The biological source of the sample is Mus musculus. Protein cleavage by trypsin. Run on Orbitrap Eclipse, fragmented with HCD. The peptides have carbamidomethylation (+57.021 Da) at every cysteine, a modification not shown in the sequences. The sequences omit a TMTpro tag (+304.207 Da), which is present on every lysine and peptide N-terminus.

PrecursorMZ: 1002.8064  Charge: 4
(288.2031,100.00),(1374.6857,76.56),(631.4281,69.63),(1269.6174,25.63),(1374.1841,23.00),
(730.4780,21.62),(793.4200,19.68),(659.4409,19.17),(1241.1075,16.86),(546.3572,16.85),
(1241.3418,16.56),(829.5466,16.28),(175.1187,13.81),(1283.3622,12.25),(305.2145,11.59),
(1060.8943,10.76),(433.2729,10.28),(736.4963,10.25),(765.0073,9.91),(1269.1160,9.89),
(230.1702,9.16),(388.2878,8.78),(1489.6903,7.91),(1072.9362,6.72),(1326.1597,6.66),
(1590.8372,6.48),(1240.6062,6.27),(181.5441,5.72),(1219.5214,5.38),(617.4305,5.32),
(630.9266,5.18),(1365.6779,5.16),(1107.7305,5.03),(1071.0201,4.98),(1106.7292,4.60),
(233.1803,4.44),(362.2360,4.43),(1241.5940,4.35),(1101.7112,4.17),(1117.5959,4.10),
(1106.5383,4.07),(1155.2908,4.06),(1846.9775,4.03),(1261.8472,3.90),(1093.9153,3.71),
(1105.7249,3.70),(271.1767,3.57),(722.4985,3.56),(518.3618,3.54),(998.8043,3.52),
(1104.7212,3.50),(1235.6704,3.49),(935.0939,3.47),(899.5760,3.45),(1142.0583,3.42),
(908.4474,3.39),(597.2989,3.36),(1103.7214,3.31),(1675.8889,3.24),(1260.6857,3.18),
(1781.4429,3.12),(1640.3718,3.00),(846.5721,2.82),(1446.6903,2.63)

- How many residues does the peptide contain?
  Its length is 32 residues.

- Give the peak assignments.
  [(288.20, "y2"), (631.43, "b7^2+"), (1269.62, "y23^2+ 13C"), (1374.18, "y25^2+"), (730.48, "b5"), (793.42, "y6"), (659.44, "b4"), (1241.11, "y22^2+ 13C"), (546.36, "b3"), (829.55, "b6"), (175.12, "y1"), (305.21, "whole tag"), (433.27, "b2"), (736.50, "b9^2+"), (765.01, "b10^2+"), (1269.12, "y23^2+"), (1489.69, "y12-NH3"), (1240.61, "y22^2+"), (1365.68, "y25-NH3^2+"), (362.24, "b1"), (1261.85, "b7"), (271.18, "y2-NH3"), (518.36, "a3"), (935.09, "b14^2+"), (899.58, "b13^2+"), (908.45, "y7"), (597.30, "y9^2+")]

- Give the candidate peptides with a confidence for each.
  #1 GALLAVKPLGPTAAFSASQIPSEREDVQYDLR	99%

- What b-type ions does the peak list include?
  b1, b2, b3, b4, b5, b6, b7, b9, b10, b13 and b14.

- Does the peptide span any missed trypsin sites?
  1 missed: after R24.

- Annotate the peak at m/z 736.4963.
  That peak, m/z 736.4963, is b9^2+: the first 9 residues (GALLAVKPL), charge 2+.

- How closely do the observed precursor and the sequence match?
  m/z calculated: 1002.8067. Resulting error: -0.3 ppm.